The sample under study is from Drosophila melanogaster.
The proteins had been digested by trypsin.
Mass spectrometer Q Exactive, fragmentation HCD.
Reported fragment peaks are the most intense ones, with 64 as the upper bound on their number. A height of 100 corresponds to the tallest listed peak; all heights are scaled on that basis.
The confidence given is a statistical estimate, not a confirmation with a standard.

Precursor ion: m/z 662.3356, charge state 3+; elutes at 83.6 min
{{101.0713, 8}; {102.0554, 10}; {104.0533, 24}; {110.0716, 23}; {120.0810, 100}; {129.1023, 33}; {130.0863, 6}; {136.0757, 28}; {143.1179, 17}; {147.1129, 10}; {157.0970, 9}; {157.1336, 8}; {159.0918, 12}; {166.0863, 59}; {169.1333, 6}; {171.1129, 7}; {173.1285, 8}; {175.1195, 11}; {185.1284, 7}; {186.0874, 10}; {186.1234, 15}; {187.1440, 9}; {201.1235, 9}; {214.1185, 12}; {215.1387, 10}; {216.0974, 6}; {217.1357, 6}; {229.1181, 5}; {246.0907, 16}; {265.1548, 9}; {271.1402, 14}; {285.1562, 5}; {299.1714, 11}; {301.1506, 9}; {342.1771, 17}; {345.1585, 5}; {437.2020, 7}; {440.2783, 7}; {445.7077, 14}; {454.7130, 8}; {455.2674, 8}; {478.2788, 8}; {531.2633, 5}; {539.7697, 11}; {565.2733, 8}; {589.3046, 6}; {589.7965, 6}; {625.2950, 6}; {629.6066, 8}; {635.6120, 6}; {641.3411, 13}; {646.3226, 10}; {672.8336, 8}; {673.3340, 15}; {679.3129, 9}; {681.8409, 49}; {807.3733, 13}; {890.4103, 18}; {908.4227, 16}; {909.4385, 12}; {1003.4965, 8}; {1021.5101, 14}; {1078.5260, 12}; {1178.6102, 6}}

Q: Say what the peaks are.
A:
120.0810 imm. F
166.0863 y1
681.8409 b13++
129.1023 int GV-CO
104.0533 imm. M
110.0716 imm. H
890.4103 b8-H2O
143.1179 int IG-CO
342.1771 int GVNA
246.0907 int MN
908.4227 b8
673.3340 b13-NH3++
186.1234 int VN-CO
1021.5101 b9
445.7077 b8-H2O++
271.1402 int GVN
807.3733 b7
1078.5260 b10
214.1185 int VN
539.7697 b10++
299.1714 int NAL
186.0874 int NA
215.1387 int TI
646.3226 b12++
679.3129 b6
187.1440 int TI-CO
157.0970 int GV
265.1548 y2
454.7130 b8++
101.0713 imm. Q
1003.4965 b9-H2O
565.2733 b5
672.8336 b13-H2O++
157.1336 a2
185.1284 b2
171.1129 int IG
589.3046 b11++
285.1562 int VNA
345.1585 int MNV

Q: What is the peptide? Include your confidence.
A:
  LADHQNQTIGVNALMNVF (very high, 99%)

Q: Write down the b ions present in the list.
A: b2, b5, b6, b7, b8, b9, b10, b11, b12 and b13.